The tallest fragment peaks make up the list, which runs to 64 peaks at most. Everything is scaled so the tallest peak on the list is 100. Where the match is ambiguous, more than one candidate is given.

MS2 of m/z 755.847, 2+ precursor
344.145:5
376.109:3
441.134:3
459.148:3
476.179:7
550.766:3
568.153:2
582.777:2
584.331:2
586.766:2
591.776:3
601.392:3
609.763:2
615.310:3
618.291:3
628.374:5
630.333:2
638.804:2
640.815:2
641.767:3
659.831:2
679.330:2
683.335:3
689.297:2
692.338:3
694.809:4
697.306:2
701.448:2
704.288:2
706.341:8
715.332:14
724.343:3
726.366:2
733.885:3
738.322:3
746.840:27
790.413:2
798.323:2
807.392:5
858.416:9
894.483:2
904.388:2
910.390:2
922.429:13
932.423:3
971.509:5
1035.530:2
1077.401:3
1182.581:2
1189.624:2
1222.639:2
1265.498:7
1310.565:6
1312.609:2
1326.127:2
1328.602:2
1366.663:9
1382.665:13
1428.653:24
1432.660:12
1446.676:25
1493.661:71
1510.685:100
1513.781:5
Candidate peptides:
#1 QAEM[+15.9949]LDDLM[+15.9949]EKR, probability 90%
Modifications: oxidation on M4 and oxidation on M9 | Calculated monoisotopic mass: 1509.6803 Da | Matched intensity: 36% | Backbone bonds with an ion: 4 of 11 | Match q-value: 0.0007 | Protein match: Adenylate kinase 2, mitochondrial (AK2, P54819) | Residues: 107-118 | Organism: Homo sapiens | Observed mass: 1509.679 Da | Residues the ladder does not order: Q1-E3, D7-R12
Peak annotations:
- 459.15: b4-NH3
- 476.18: b4
- 582.78: y9-H2O^2+
- 591.78: y9^2+
- 628.37: y5-CH4SO
- 704.29: b6
- 746.84: p-H2O^2+
- 807.39: y6
- 922.43: y7
- 971.51: y8-CH4SO
- 1510.69: p

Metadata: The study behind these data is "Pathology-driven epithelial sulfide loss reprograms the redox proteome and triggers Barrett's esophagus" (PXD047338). The sample was taken from Homo sapiens. The sample: material: esophageal biopsy. The proteins underwent trypsin digestion. Run on timsTOF Pro 2.